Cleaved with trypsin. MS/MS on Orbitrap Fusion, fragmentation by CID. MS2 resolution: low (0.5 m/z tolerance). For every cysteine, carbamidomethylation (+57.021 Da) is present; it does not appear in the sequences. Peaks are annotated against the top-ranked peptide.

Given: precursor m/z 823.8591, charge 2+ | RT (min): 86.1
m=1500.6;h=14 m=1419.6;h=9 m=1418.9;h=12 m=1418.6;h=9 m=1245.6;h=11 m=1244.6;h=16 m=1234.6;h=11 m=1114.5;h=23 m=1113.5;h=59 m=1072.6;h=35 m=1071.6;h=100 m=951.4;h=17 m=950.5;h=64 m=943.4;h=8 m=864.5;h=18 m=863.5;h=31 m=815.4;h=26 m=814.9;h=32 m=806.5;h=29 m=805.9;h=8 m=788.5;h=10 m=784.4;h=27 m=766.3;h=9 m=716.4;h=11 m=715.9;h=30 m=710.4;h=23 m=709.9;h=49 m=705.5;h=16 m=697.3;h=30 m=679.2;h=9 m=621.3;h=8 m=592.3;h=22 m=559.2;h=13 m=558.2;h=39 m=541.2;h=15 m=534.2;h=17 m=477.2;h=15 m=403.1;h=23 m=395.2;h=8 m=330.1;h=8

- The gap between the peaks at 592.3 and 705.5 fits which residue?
  The spacing of 113.2 matches leucine or isoleucine (L/I), whose residue mass is 113.1.

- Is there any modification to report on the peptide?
  The answer is no.

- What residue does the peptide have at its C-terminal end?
  It is lysine (K).

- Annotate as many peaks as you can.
  403.1 b3; 477.2 y4; 534.2 b4; 592.3 y5; 679.2 b5-H2O; 697.3 b5; 705.5 y6; 715.9 y12++; 766.3 b6-H2O; 784.4 b6; 788.5 y7-H2O; 806.5 y7; 814.9 p-H2O++; 863.5 y8; 864.5 y8 13C; 950.5 y9; 951.4 y9 13C; 1113.5 y10; 1114.5 y10 13C; 1244.6 y11; 1245.6 y11 13C; 1500.6 b13

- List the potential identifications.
  * SEWMYSGTLDCAVK (99%)

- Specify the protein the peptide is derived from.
  ADP/ATP translocase (E6Y2P6), residues 312 to 325 (other genes whose proteins hold it: 1).